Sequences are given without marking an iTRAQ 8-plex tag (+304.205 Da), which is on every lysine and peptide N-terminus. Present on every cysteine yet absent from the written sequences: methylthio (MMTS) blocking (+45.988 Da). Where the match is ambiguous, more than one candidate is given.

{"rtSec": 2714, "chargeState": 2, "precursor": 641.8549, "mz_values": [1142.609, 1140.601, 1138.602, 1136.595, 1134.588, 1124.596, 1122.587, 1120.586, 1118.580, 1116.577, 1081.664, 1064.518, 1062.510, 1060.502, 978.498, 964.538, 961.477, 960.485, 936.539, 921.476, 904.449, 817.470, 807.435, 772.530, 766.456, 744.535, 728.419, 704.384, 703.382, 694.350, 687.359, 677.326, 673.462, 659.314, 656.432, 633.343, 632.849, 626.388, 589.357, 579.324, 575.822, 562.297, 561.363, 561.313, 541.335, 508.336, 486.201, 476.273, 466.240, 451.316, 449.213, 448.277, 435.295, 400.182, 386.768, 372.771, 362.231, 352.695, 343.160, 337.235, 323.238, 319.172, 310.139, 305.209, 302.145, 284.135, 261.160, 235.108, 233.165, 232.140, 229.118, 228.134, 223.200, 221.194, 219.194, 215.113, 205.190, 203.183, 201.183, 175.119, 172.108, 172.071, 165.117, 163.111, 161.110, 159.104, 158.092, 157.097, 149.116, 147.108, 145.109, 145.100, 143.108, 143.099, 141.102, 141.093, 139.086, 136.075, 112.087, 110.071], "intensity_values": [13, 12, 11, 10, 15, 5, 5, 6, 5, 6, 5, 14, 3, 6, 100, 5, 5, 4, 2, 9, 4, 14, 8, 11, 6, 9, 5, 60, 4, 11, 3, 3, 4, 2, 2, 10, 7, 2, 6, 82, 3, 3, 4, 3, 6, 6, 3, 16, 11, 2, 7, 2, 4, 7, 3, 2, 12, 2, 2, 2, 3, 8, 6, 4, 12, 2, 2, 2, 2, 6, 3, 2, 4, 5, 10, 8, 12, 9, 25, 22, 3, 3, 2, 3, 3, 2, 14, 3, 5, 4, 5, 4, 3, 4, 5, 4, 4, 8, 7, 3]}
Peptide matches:
1. GNLDIFSGR 0.99
Mods: only the fixed ones
Molecular formula: C49[13C]7H91N16[15N]O17
Theoretical neutral mass: 1281.6984 Da
Precursor error: -2.5 ppm
Matched intensity: 45%
Backbone bonds with an ion: 8 of 8
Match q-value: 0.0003
Observed mass: 1281.695 Da
Stretches of unproven order: none
Labelled peaks:
579.324: y5
704.384: b4
175.119: y1
476.273: b2
817.470: b5
158.092: y1-NH3
362.231: b1
302.145: y3-NH3
694.350: y6
466.240: y4
633.343: precursor-NH3++
921.476: y8
215.113: y2-NH3
807.435: y7
319.172: y3
449.213: y4-NH3
632.849: precursor-H2O++
112.087: immonium R-NH3
589.357: b3
232.140: y2
964.538: b6
305.209: cleaved tag
561.363: a3
904.449: y8-NH3
562.297: y5-NH3
687.359: b4-NH3
229.118: internal-LD
561.313: y5-H2O
677.326: y6-NH3
448.277: a2
233.165: internal-IF-CO
261.160: internal-IF
343.160: internal-NLD
235.108: internal-FS
936.539: a6
228.134: internal-NL
Probable co-eluting peptide: RVIVPPDLGYGK [z=3] - y1 451.316, y2 508.336, b3 673.462, y4 728.419, b4 772.530, b7 1081.664

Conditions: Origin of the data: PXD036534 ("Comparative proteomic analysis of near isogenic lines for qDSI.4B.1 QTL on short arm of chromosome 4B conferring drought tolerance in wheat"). Origin (species): Triticum aestivum. Flag leaf protein extracted in SDS buffer, chloroform/methanol precipitated, trypsin digested, reduced/alkylated (TCEP/MMTS), iTRAQ 8-plex labelled and pooled; high-pH C18 fractionation into 12 fractions; nanoLC C18 on Q Exactive HF, data-dependent MS/MS. The sample: strain: near-isogenic line pair qDSI.4B.1-8; material: flag leaf; time: 7 days after anthesis; fraction: 8. Digestion: trypsin. Measured on Q Exactive HF.